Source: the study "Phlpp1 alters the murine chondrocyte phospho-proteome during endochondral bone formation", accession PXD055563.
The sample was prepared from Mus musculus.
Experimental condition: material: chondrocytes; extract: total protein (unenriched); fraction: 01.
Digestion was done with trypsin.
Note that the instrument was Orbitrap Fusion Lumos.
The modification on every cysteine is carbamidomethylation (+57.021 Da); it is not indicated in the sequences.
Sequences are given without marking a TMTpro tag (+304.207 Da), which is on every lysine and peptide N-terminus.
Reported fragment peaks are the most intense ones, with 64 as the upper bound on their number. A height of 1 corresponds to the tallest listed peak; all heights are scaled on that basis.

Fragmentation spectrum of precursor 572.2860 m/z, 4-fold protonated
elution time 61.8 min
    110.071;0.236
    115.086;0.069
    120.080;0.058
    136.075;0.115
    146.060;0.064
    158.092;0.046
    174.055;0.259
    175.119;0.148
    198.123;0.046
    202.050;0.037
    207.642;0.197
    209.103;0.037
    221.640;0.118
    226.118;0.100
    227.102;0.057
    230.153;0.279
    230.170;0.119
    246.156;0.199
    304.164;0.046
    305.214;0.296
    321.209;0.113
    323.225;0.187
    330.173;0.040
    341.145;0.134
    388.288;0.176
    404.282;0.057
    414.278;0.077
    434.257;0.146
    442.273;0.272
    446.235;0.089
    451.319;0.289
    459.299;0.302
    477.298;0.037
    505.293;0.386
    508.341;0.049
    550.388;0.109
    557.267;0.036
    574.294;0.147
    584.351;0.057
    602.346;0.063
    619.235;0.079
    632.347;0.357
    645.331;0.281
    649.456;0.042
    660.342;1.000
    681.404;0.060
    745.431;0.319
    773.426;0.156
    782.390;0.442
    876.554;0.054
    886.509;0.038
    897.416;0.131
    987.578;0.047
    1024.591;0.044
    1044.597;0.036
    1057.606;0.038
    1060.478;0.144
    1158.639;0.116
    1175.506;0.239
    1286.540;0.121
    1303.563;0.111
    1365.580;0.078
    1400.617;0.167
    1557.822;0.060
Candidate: HW[+31.9898]ILPQDYDHAQAEAR
Est. probability: 0.90
Next best: none
Mods: dioxidation on W2; Chemical formula: C95[13C]7H149N27[15N]2O31; Theoretical neutral mass: 2285.1150 Da; Bond coverage: 14 of 15; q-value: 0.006; From protein: Reticulocalbin-1 (Rcn1, Q05186); Position in protein: 265-280; Organism: Mus musculus; Neutral mass: 2285.115 Da; Order taken from the database: A13-E14
Peak assignments: 660.342 b2, 782.390 y7, 632.347 a2, 745.431 a3, 305.214 intact tag, 645.331 y6, 442.273 b1, 1175.506 y10, 110.071 Imm-H, 246.156 y2, 1400.617 y12, 773.426 b3, 175.119 y1, 574.294 y5, 1060.478 y9, 341.145 PQD internal, 897.416 y8, 1286.540 y11-17, 221.640 b1(2+), 136.075 Imm-Y, 1303.563 y11, 226.118 PQ internal, 446.235 y4, 619.235 PQDYD internal, 414.278 a1, 158.092 y1-17, 198.123 PQ-28 internal, 886.509 b4, 209.103 HA internal, 557.267 y5-17